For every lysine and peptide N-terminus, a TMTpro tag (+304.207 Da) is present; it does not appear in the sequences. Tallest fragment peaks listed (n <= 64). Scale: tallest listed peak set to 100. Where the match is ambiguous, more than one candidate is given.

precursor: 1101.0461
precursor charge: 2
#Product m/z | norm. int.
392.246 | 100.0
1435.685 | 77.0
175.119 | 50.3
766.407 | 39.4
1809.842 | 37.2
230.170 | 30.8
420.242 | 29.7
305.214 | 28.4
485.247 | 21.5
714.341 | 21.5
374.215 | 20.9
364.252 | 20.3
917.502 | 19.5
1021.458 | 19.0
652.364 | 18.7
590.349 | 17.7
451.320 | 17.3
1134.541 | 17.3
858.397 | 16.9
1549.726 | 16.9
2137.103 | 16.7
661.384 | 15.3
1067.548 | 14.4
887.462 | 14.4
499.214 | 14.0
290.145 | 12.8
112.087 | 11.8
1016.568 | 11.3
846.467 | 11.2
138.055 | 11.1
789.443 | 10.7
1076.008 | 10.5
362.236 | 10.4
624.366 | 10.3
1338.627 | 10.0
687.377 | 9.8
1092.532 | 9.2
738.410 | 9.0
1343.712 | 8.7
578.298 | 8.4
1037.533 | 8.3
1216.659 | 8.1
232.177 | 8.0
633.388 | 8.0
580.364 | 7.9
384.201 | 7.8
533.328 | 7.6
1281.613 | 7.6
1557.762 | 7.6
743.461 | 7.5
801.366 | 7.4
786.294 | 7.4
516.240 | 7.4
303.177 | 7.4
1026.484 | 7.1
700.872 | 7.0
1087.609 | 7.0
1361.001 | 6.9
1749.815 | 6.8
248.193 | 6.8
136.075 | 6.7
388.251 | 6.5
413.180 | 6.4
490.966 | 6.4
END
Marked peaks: y1 at 175.119, y2 at 290.145, y4 at 516.240, y6 at 714.341, y7 at 801.366, y8 at 858.397, y9 at 1021.458, y10 at 1134.541, y11 at 1281.613, y12 at 1338.627, y13 at 1435.685, y14 at 1549.726, y16 at 1809.842, b1 at 392.246, b3 at 652.364, b4 at 766.407, b7 at 1067.548, y4-NH3 at 499.214, a1 at 364.252, a3 at 624.366, a4 at 738.410, prec-NH3^2 at 1092.532, internal PGFLY at 578.298, imm(R-NH3) at 112.087, imm(Y) at 136.075, whole tag at 305.214
Peptide call: SPYNPGFLYGSPTPEDR
Match confidence: 99%
Calculated monoisotopic mass: 2200.0761 Da; Bond coverage: 13 of 16; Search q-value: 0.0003; Taxon: Mus musculus; Residues the ladder does not order: P2-Y3, P12-T13, P14-E15

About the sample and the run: Sample origin: Mus musculus. The sample: strain: C57BL/6J; genotype: wild type; mixed in run: ages 6, 15, 24 and 30 months. Digestion: trypsin. The data come from Orbitrap Fusion Lumos.